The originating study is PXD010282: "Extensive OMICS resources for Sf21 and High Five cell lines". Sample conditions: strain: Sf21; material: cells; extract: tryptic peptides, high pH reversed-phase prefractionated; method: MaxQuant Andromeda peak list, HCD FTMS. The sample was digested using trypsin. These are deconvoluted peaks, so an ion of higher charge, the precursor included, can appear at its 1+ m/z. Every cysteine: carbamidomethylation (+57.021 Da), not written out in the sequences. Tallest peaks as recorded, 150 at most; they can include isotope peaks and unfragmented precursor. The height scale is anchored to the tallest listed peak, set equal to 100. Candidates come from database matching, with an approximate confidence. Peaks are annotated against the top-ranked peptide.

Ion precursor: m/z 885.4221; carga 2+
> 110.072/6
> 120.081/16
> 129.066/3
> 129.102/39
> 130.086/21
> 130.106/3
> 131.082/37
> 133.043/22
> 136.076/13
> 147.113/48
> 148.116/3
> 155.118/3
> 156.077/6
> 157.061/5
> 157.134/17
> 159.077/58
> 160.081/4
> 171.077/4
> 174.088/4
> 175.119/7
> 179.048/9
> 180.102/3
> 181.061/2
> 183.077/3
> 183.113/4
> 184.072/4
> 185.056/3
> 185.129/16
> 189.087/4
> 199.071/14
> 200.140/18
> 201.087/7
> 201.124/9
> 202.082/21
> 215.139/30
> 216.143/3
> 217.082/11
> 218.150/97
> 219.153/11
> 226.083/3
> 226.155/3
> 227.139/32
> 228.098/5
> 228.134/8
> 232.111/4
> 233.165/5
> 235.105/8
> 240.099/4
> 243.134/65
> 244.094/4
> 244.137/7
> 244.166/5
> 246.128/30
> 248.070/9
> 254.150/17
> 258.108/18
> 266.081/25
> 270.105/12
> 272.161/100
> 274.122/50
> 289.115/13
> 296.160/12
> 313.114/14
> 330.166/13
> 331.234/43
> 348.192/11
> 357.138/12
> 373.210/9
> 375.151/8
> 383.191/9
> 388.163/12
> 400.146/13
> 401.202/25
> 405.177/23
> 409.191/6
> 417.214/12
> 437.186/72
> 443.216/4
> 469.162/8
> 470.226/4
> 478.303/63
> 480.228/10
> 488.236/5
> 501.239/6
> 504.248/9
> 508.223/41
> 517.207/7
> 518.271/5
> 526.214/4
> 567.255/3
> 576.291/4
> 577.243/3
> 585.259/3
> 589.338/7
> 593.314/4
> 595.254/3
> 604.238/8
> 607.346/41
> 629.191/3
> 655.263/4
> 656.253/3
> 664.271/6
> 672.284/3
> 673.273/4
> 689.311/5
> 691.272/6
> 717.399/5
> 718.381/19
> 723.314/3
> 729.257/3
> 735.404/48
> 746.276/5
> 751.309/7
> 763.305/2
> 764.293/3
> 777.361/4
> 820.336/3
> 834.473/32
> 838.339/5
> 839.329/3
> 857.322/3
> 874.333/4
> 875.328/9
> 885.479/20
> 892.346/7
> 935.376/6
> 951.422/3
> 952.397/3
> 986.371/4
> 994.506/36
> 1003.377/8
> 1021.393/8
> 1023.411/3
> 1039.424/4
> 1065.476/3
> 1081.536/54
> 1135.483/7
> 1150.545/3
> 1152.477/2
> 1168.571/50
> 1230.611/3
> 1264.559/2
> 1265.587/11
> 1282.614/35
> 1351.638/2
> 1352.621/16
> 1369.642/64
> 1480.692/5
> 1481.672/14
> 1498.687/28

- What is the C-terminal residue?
  Lysine, symbol K.

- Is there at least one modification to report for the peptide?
  No modification to report.

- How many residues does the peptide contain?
  Residue count: 16.

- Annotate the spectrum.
  147.113 is y1 +K, 218.150 is y2 +A, 331.234 is y3 +I, 478.303 is y4 +F, 607.346 is y5 +E, 735.404 is y6 +Q, 834.473 is y7 +V, 994.506 is y8 +C, 1081.536 is y9 +S, 1168.571 is y10 +S, 1282.614 is y11 +N, 1369.642 is y12 +S, 1498.687 is y13 +E, 159.077 is b2 +SA, 272.161 is b3 +I, 401.202 is b4 +E, 488.236 is b5 +S, 689.311 is b7 +NS, 129.102 is y1-H2O, 130.086 is y1-NH3, 200.140 is y2-H2O, 201.124 is y2-NH3, 589.338 is y5-H2O, 717.399 is y6-H2O, 718.381 is y6-NH3, 1265.587 is y11-NH3, 1351.638 is y12-H2O, 1352.621 is y12-NH3, 1481.672 is y13-NH3, 254.150 is b3-H2O, 383.191 is b4-H2O, 470.226 is b5-H2O, 672.284 is b7-NH3, 131.082 is a2, 244.166 is a3, 373.210 is a4, 157.134 is int AI-CO, 174.088 is int SN-CO, 184.072 is int SN-H2O, 185.129 is int AI, 189.087 is int ES-CO, 199.071 is int ES-H2O, 202.082 is int SN, 215.139 is int IE-CO, 217.082 is int ES, 228.134 is int VQ, 240.099 is int QE-H2O, 243.134 is int IE, 248.070 is int SC, 258.108 is int QE, 289.115 is int SNS, 330.166 is int IES, 388.163 is int CVQ, 405.177 is int QEF, 504.248 is int VQEF, 517.207 is int CVQE, 120.081 is imm. F, 133.043 is imm. C(cam), 130.106 is y1-H2O isotope, 148.116 is y1 isotope, 160.081 is b2 isotope, 216.143 is int IE-CO isotope, 219.153 is y2 isotope, 244.137 is int IE isotope

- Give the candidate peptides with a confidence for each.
  SAIESNSSCVQEFIAK - near certain